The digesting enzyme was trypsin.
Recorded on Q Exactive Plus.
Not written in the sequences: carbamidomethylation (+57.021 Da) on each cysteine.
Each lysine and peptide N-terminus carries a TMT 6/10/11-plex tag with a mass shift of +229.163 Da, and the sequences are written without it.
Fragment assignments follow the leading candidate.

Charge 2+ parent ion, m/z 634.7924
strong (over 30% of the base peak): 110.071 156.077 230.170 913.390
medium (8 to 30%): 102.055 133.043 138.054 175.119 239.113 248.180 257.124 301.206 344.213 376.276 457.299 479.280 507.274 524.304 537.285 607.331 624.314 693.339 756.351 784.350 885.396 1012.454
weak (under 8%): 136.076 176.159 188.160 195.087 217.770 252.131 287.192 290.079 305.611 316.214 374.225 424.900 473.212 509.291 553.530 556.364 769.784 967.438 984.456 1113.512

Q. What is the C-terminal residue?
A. H, that is, histidine.

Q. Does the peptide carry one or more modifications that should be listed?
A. Negative.

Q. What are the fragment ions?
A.
| m/z | ion |
|---|---|
| 156.077 | y(1) |
| 110.071 | imm. H |
| 913.390 | b(6) |
| 230.170 | whole tag |
| 257.124 | y(2) |
| 885.396 | a(6) |
| 239.113 | y(2)-H2O |
| 624.314 | b(4) |
| 784.350 | b(5) |
| 756.351 | a(5) |
| 102.055 | imm. E |
| 133.043 | imm. C(cam) |
| 1012.454 | b(7) |
| 537.285 | b(3) |
| 287.192 | b(1) |
| 374.225 | b(2) |
| 136.076 | imm. Y |
| 1113.512 | b(8) |
| 290.079 | int CE |
| 509.291 | a(3) |

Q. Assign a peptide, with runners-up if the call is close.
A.
* GSYSCEVTH 99%

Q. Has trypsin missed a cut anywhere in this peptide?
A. No missed cleavages.

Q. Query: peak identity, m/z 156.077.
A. The identity of the m/z 156.077 peak is y(1): the last residue (H), charge 1+.

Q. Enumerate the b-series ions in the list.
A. b1, b2, b3, b4, b5, b6, b7 and b8.

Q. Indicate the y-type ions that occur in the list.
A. y1 and y2.